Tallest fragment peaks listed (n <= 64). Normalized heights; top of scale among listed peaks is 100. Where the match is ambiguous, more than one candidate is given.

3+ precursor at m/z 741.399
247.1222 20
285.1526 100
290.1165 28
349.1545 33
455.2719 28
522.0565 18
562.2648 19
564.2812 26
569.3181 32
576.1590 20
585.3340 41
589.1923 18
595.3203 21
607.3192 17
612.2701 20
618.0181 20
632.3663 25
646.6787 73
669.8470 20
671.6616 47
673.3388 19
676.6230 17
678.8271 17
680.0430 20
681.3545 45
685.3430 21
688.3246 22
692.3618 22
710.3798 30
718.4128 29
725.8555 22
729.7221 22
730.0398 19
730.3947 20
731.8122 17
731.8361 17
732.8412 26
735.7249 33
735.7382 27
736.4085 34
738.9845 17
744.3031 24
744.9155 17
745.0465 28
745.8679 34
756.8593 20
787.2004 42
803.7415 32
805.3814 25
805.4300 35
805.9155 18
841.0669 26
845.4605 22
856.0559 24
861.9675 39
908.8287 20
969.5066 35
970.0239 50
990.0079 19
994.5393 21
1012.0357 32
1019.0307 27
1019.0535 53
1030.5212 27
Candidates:
1) GQVSQLKSQESQIKSYGQVK, 90%
Modified residues: none; Calculated mass: 2221.1703 Da; Matched intensity: 27%; Backbone bonds with an ion: 6 of 19; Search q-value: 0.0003; Measured neutral mass: 2221.175 Da
Peak labels: 285.1526 = b3 | 646.6787 = y17^3 | 1019.0535 = y18^2 | 681.3545 = y6 | 861.9675 = y15^2 | 969.5066 = y17^2 | 805.4300 = y14^2 | 735.7249 = precursor-17^3 | 569.3181 = y10^2 | 595.3203 = b6-18 | 805.9155 = b15-18^2

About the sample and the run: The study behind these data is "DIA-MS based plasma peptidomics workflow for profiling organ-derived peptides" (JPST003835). The analysed material came from Mus musculus. The sample: material: muscle; extract: endogenous peptide extract. Note that the peptides were measured with no protease digestion. What were the spectra measured on? timsTOF HT.